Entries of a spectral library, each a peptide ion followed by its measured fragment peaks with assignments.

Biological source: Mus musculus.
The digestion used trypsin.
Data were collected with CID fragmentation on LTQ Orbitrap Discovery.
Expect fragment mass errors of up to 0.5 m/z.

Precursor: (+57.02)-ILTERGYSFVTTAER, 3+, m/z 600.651
214.83=2%
256.11=7%
284.00=3%
304.21=2% "y2"
375.26=5% "y3"
431.99=2%
442.09=3%
475.48=2%
476.35=9% "y4"
480.29=4%
489.03=4%
493.67=3%
515.36=8%
516.16=3%
517.37=3%
533.40=2%
534.12=3%
539.98=5%
541.44=5%
544.76=4%
553.35=4%
554.00=15% "b9-H2O^2"
555.21=2%
556.24=2%
559.24=3%
562.56=4%
564.31=2%
569.24=4%
570.38=3%
577.39=8% "y5"
612.24=5%
644.40=4%
653.84=3%
662.72=8% "b11^2"
664.55=2%
676.43=13% "y6"
679.02=2%
695.44=2%
704.40=4%
708.38=5% "y12^2"
727.09=5%
739.68=3%
740.83=3%
741.90=2%
743.63=3%
750.04=6%
759.08=100% "y13^2"
788.22=2%
797.71=7%
804.34=2%
806.45=9% "y14-H2O^2 or y7-NH3"
807.06=4%
811.69=2%
813.30=3%
815.48=7% "y14^2"
823.18=6%
890.19=3%
914.47=4%
959.33=8%
977.46=5% "b8"
985.52=6%
1025.18=3%
1079.42=2%
1124.42=12% "b9"
Estimated probability: 0.85

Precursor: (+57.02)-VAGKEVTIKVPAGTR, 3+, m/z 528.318
200.07=4% "a2"
228.08=3% "b2"
251.13=4% "y5^2"
399.43=1%
413.01=2%
420.93=1%
421.83=2%
428.18=2%
441.52=2%
446.93=2%
463.18=2%
471.70=3% "y9^2"
474.26=2%
481.65=2%
483.64=2%
485.43=100%
486.61=9%
487.57=3%
488.33=2%
492.22=3% "b9^2"
493.27=3%
496.28=2%
497.52=3%
501.29=39% "y5"
502.29=6% "y5 M+1"
541.89=5% "b10^2"
542.83=2%
544.14=2%
545.35=6%
546.28=2%
551.08=2%
577.53=3%
585.75=4% "y11^2"
599.47=2%
600.32=10% "y6"
601.39=2% "y6 M+1"
608.18=2%
613.59=2%
614.62=3%
641.11=1%
645.37=2% "b13-H2O^2"
646.79=3%
648.73=2%
649.86=1%
655.28=3%
672.80=2%
677.33=2%
678.60=37% "y13^2"
680.04=2%
686.97=1%
699.14=2%
714.13=11% "y14^2"
727.18=12%
727.94=9%
728.64=3%
742.39=3% "b7"
754.32=1%
756.39=2%
757.22=2%
837.28=3%
853.54=2%
855.32=11% "b8"
856.39=2% "b8 M+1"
984.47=2%
Estimated probability: 0.85